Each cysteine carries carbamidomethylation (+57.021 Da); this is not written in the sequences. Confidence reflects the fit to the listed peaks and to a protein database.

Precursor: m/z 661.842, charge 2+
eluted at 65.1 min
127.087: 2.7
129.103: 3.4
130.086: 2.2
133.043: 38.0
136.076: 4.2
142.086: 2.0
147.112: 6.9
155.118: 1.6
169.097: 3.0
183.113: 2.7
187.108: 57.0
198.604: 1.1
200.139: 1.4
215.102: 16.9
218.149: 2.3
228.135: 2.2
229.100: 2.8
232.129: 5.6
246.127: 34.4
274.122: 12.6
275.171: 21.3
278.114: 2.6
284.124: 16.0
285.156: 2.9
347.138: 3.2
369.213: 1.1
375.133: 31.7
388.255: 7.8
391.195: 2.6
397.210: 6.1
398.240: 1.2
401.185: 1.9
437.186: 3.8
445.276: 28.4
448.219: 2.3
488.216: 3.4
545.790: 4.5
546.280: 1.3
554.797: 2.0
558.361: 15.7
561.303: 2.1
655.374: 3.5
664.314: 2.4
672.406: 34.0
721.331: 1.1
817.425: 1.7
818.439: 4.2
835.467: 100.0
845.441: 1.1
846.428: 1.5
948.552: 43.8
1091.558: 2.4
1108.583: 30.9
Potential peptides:
#1 DVCLYNLGIGAK: 0.99
Calculated mass: 1321.6700 Da
Explained intensity: 90%
Bond coverage: 10 of 11
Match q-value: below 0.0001
Source protein: Peroxisomal hydratase-dehydrogenase-epimerase (SMACR_09269, A0A8S8ZHD1)
Taxon: Sordaria macrospora
What each peak is: 129.103 y1-H2O, 130.086 y1-NH3, 133.043 immonium C(cam), 136.076 immonium Y, 147.112 y1, 187.108 a2, 200.139 y2-H2O, 215.102 b2, 218.149 y2, 228.135 int. NL, 246.127 int. CL-CO, 274.122 int. CL, 275.171 y3, 278.114 int. YN, 285.156 int. NLG, 347.138 a3, 375.133 b3, 388.255 y4, 391.195 int. LYN, 398.240 int. NLGI, 437.186 int. CLY, 445.276 y5, 448.219 int. YNLG, 488.216 b4, 546.280 y10-NH3^2, 554.797 y10^2, 558.361 y6, 655.374 y7-NH3, 672.406 y7, 818.439 y8-NH3, 835.467 y8, 948.552 y9, 1091.558 y10-NH3, 1108.583 y10

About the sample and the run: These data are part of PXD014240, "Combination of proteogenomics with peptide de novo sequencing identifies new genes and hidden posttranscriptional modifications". Organism(s): Sordaria macrospora. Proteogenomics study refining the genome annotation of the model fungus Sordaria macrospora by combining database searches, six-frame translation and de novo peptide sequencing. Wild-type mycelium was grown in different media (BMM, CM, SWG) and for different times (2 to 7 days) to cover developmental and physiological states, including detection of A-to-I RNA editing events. The sample: strain: R19027 (wild type); genotype: wild type; genome: PRJNA391581; material: mycelium; time: 7 days; medium: BMM liquid medium; method: trypsin digestion, pH 8. Protease for the digest: trypsin.